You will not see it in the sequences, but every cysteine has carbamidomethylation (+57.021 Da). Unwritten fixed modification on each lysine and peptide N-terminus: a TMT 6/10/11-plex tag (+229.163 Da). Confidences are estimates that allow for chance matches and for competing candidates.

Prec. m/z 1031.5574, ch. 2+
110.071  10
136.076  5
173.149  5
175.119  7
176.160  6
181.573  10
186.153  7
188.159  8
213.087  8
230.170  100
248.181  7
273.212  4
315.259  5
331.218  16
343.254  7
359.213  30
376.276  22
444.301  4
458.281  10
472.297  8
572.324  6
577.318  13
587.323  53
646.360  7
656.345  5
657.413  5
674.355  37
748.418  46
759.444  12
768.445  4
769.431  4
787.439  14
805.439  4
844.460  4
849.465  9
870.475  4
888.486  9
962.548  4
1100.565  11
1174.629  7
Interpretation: ELDSITPDITPGW[Dioxidation]K (0.85)
Modified residues: dioxidation on W13
Molecular formula: C87[13C]8H150N18[15N]2O30
Calculated monoisotopic mass: 2061.1036 Da
Organism: Mus musculus
Peak labels:
  213.09 internal PD
  230.17 tag ion
  331.22 a1
  359.21 b1
  376.28 y1
  444.30 a2
  472.30 b2
  577.32 y2-NH3
  587.32 b3
  646.36 a4
  656.35 b4-H2O
  674.36 b4
  748.42 y4
  759.44 a5
  769.43 b5-H2O
  787.44 b5
  849.47 y5
  870.48 b6-H2O
  888.49 b6
  962.55 y6
  1100.57 b8
  1174.63 y8

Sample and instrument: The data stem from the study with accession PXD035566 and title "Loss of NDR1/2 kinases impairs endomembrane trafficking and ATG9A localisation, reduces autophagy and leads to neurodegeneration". Origin (species): Mus musculus. enzyme=trypsin. MS2 spectra: HCD, acquired on Orbitrap Eclipse.